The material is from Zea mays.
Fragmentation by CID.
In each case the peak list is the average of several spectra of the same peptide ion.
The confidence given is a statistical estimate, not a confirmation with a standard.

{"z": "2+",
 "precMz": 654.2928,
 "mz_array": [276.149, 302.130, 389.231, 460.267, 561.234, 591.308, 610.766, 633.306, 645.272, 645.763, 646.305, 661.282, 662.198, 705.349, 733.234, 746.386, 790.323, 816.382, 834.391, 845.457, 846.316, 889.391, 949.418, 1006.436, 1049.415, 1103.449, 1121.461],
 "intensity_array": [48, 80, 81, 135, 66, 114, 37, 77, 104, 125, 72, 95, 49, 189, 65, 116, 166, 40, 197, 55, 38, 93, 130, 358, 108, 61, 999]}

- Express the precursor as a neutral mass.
  Neutral mass: 1306.571 Da; formula: (m/z − 1.00728) × 2.

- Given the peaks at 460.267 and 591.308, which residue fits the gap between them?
  Subtraction gives 131.041, which matches the residue mass of methionine (M) (131.040).

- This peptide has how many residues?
  Residue count: 12.

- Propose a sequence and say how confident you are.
  - SVDGDENMALEK (secure)

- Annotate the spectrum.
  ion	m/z
y2	276.149
y3	389.231
y4	460.267
y5	591.308
y6	705.349
y7	834.391
y8	949.418
y9	1006.436
y10	1121.461
y10^2	561.234
y11^2	610.766
b3	302.130
y7-H2O	816.382
y10-H2O	1103.449
prec-H2O^2	645.272
prec-NH3^2	645.763

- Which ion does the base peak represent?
  Peak at m/z 1121.461, assigned y10: the last 10 residues (DGDENMALEK), charge 1+.